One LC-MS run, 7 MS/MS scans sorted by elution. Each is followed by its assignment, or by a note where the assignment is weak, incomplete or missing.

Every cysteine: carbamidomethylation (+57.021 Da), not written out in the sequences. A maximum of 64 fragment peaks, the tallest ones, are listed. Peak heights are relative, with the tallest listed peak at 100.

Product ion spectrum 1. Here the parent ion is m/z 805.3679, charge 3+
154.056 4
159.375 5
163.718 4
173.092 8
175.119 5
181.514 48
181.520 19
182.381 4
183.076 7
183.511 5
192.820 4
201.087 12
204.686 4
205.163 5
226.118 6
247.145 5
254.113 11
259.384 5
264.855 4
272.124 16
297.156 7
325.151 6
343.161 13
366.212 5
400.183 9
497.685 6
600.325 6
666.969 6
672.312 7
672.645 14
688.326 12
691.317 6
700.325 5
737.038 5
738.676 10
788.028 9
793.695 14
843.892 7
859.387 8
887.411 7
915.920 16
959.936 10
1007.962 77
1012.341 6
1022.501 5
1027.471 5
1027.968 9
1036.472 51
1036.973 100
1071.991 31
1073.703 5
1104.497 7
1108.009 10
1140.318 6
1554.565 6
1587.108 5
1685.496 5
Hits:
  EAAAGPSGSGRPGGSASSANGPSEAER (0.90)
Precursor mass error: -1.5 ppm
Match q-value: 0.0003
Protein match: Uncharacterized protein (CHLRE_09g395621v5, A8J0D6)
Interpreted peaks: 1036.973 y23(2+) 13C, 1007.962 y22(2+), 1036.472 y23(2+), 1071.991 y24(2+), 272.124 b3, 915.920 y20(2+), 343.161 b4, 688.326 y6, 201.087 b2, 254.113 b3-H2O, 738.676 y25(3+), 1027.968 y23-NH3(2+), 400.183 b5, 173.092 a2, 859.387 y8, 887.411 y19(2+), 843.892 y18(2+), 183.076 b2-H2O, 297.156 int(AAGP), 1104.497 y11, 325.151 b4-H2O, 226.118 int(AGP), 175.119 y1, 1027.471 y23-H2O(2+)

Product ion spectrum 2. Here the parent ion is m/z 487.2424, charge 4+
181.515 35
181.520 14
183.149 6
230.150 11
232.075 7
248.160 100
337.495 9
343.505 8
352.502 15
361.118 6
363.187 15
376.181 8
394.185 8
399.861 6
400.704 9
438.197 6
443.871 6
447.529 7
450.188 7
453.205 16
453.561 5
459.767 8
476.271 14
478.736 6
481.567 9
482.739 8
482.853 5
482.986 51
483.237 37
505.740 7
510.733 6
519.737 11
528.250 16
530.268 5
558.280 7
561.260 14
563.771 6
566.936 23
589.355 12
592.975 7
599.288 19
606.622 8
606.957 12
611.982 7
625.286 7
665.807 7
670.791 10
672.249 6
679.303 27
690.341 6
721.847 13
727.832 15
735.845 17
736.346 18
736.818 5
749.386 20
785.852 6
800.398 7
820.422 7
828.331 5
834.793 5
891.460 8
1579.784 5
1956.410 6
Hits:
  KVCAEKDSHAACLLDTK (0.99)
Precursor mass error: +0.4 ppm
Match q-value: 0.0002
Protein match: Pyruvate kinase (CHLRE_05g234700v5, A0A2K3DST4)
Interpreted peaks: 248.160 y2, 482.986 prec-NH3(4+), 483.237 prec-NH3(4+) 13C, 679.303 b12(2+), 566.936 b15(3+), 749.386 y6, 599.288 b11(2+), 736.346 b13(2+) 13C, 735.845 b13(2+), 528.250 b9(2+), 453.205 b12(3+), 352.502 b9(3+), 363.187 y3, 476.271 y4, 589.355 y5, 606.957 y16(3+) 13C, 230.150 y2-H2O, 519.737 b9-NH3(2+), 670.791 b12-NH3(2+), 482.739 prec-H2O(4+), 606.622 y16(3+), 891.460 y8, 376.181 b10(3+), 232.075 int(CA), 820.422 y7, 558.280 y10(2+), 563.771 b10(2+), 361.118 int(CAE), 399.861 b11(3+), 453.561 y12(3+)

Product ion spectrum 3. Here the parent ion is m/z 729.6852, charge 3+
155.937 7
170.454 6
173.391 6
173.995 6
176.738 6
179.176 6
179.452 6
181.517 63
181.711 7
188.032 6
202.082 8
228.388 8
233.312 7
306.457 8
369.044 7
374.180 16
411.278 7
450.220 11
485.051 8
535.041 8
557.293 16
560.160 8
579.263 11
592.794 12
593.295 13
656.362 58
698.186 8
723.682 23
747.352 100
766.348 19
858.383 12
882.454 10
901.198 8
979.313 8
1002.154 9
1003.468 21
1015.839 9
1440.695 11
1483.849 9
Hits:
  KAEEVVPESNTGAQPAESESK (0.90)
Precursor mass error: -0.1 ppm
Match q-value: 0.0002
Interpreted peaks: 747.352 y7, 656.362 b6, 723.682 prec-H2O(3+), 1003.468 y10, 766.348 y15(2+), 374.180 y7(2+), 557.293 b5, 593.295 b11(2+) 13C, 592.794 b11(2+), 858.383 y8-NH3, 450.220 y4, 1440.695 b14, 579.263 y5, 882.454 b8, 202.082 int(SN)

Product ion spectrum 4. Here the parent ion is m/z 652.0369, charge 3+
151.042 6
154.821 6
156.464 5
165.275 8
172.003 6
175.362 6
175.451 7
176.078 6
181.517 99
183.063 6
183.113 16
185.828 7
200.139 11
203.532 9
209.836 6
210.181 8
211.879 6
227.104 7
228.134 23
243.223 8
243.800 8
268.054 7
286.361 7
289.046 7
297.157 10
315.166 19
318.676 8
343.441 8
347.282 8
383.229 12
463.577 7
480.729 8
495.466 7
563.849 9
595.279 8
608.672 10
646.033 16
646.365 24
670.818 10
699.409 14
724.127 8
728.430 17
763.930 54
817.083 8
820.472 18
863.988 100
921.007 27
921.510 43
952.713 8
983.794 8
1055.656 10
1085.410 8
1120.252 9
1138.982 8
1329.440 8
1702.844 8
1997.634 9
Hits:
  INSLEEAAAAKKPVSAVGAK (0.90)
Precursor mass error: -0.3 ppm
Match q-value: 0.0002
Protein match: Central apparatus associated protein C1a-32 (CHLRE_09g389282v5, Q45QX5)
Interpreted peaks: 863.988 y18(2+), 763.930 y16(2+), 921.510 y19(2+) 13C, 921.007 y19(2+), 646.365 prec-NH3(3+), 228.134 b2, 315.166 b3, 820.472 y17(2+), 728.430 y8, 646.033 prec-H2O(3+), 699.409 y15(2+), 200.139 a2, 297.157 b3-H2O, 1055.656 y11, 563.849 y12(2+)

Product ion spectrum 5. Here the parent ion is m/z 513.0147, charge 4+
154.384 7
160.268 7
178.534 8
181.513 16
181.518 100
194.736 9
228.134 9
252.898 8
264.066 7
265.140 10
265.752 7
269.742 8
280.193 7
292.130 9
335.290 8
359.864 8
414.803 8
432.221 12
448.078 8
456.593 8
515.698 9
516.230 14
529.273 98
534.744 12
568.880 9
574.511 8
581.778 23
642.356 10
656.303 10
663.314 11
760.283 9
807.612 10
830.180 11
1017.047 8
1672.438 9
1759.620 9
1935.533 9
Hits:
  QGEDVHATAASLLNLPAGER (0.60)
Interpreted peaks: 529.273 y5, 581.778 b12-H2O(2+), 432.221 y4, 642.356 y6, 265.140 y5(2+)

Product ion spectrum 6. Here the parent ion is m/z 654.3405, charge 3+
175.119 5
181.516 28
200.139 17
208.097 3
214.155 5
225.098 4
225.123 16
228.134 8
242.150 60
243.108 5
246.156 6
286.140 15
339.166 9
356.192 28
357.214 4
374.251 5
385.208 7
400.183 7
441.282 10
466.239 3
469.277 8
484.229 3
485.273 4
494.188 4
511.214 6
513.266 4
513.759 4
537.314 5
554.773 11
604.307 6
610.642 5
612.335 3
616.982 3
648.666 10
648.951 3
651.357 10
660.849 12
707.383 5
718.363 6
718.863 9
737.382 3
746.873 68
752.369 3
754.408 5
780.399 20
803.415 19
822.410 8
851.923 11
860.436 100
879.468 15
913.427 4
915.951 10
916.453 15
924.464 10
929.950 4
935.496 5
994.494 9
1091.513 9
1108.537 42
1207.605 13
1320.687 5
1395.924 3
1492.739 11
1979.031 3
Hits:
  IQNIGDLVNDVENYKAR (0.99)
Precursor mass error: -0.9 ppm
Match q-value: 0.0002
Protein match: Uncharacterized protein (CHLRE_09g395769v5, A0A2K3DEL0)
Interpreted peaks: 860.436 y15(2+), 746.873 y13(2+), 242.150 b2, 1108.537 y9, 356.192 b3, 780.399 y6, 803.415 y14(2+), 200.139 int(KA), 225.123 b2-NH3, 916.453 y16-NH3(2+) 13C, 879.468 y7, 286.140 int(IGD), 1207.605 y10, 660.849 y11(2+), 851.923 y15-NH3(2+), 1492.739 y13, 554.773 y9(2+), 648.666 prec-NH3(3+), 441.282 a4, 924.464 y16(2+), 651.357 y5, 915.951 y16-NH3(2+), 1091.513 y9-NH3, 718.863 y12(2+) 13C, 994.494 y8, 339.166 b3-NH3, 228.134 int(NI), 469.277 b4, 400.183 int(NIGD), 385.208 int(GDLV), 604.307 y10(2+), 246.156 y2, 718.363 y12(2+), 214.155 a2, 537.314 y4, 175.119 y1, 374.251 y3, 754.408 b7, 243.108 int(QN), 1320.687 y11, 737.382 b7-NH3
Probably co-isolated: SHM[Oxidation]LVVDNLLDLQYQR (3+, m/z 654.01): 225.098 b2, 466.239 y3, 707.383 y5, 822.410 y6, 935.496 y7

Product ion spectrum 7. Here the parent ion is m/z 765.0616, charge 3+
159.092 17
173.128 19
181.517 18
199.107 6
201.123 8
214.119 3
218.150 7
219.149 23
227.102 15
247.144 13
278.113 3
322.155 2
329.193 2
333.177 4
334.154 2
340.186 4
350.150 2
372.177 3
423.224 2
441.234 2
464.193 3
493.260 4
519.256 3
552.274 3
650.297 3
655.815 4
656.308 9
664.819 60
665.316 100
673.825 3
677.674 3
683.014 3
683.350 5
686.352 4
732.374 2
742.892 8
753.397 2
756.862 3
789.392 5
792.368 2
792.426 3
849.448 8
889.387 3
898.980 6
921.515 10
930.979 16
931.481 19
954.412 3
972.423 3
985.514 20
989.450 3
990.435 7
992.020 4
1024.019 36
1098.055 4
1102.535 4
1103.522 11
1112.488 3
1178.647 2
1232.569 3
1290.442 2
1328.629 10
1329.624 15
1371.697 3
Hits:
  VFWYNVLEEKPVAELM[Oxidation]GPR (0.99)
Precursor mass error: +0.7 ppm
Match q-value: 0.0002
Protein match: Uncharacterized protein (CHLRE_01g029350v5, A0A2K3E6N2)
Interpreted peaks: 1024.019 y17(2+), 219.149 a2, 985.514 y9, 931.481 y16(2+) 13C, 159.092 immonium W, 930.979 y16(2+), 247.144 b2, 921.515 y9-CH4SO, 849.448 y15(2+), 742.892 y13(2+), 898.980 y16-CH4SO(2+), 683.350 y17(3+) 13C, 789.392 y7, 992.020 y17-CH4SO(2+), 493.260 y9(2+), 686.352 y12(2+), 1371.697 y12, 792.426 y14(2+), 683.014 y17(3+), 464.193 int(WYN), 372.177 int(LEE), 329.193 y3, 1178.647 y11-CH4SO, 792.368 b6-NH3

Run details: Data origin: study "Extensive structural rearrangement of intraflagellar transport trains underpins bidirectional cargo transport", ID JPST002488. The sample was prepared from Chlamydomonas reinhardtii. enzyme=trypsin. MS used: Orbitrap Eclipse.